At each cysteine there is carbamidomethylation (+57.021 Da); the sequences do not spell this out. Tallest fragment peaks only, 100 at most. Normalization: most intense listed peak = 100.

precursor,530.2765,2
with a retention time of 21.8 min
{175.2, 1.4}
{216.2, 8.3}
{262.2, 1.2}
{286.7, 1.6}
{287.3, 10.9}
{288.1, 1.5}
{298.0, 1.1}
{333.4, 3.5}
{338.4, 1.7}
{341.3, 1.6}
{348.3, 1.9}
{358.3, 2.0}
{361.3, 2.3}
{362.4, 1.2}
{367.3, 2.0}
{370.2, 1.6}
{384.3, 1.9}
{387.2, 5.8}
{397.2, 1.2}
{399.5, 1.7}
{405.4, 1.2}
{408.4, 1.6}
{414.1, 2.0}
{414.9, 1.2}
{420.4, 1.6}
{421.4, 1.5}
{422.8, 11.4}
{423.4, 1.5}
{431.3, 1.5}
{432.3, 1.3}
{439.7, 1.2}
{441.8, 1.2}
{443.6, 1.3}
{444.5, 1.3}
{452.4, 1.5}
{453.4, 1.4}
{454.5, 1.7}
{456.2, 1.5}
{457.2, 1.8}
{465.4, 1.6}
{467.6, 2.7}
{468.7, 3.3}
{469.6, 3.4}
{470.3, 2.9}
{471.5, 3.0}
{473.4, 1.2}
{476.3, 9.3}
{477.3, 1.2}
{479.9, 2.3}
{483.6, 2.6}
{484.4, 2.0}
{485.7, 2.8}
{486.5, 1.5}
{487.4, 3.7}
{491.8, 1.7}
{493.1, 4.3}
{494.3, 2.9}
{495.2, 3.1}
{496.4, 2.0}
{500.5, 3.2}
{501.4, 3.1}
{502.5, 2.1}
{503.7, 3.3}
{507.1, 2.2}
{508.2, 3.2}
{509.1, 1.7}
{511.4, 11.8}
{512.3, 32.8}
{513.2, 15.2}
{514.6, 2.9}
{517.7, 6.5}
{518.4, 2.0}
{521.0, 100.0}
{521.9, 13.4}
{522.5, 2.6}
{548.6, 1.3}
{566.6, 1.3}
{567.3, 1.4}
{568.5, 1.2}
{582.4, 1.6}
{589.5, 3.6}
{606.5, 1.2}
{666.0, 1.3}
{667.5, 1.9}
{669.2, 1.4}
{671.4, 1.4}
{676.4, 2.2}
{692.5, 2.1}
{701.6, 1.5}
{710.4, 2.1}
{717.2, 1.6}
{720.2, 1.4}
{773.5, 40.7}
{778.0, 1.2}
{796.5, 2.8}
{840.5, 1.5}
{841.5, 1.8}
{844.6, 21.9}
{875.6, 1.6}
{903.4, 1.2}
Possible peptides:
* TNAPSIE(me)GTR: 0.90
Modified residues: methylation on E7
Molecular formula: C43H74N14O17
Theoretical neutral mass: 1058.5356 Da
Precursor mass error: +2.6 ppm
Share of listed intensity explained: 48%
Cleavages seen: 6 of 9
Observed mass: 1058.538 Da
Assigned peaks:
b_2: 216.2
b_3: 287.3
y_3: 333.4
b_4-NH3: 367.3
y_8++: 422.8
y_4: 476.3
y_4 isotope: 477.3
y_9++: 479.9
prec-H2O++: 521.0
y_5: 589.5
b_7-NH3: 710.4
y_7: 773.5
y_8: 844.6

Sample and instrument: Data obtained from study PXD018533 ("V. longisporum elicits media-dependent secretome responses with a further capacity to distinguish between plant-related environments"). Sampled organism(s): Verticillium longisporum. Sample details: strain: Vl43; material: culture supernatant (exoproteome); medium: simulated xylem medium; time: 4 days in test medium after 4 days pre-culture. Cleaved with trypsin. Which instrument and fragmentation? LTQ Orbitrap Velos and CID. Fragments were measured at unit resolution, so match them within 0.5 m/z.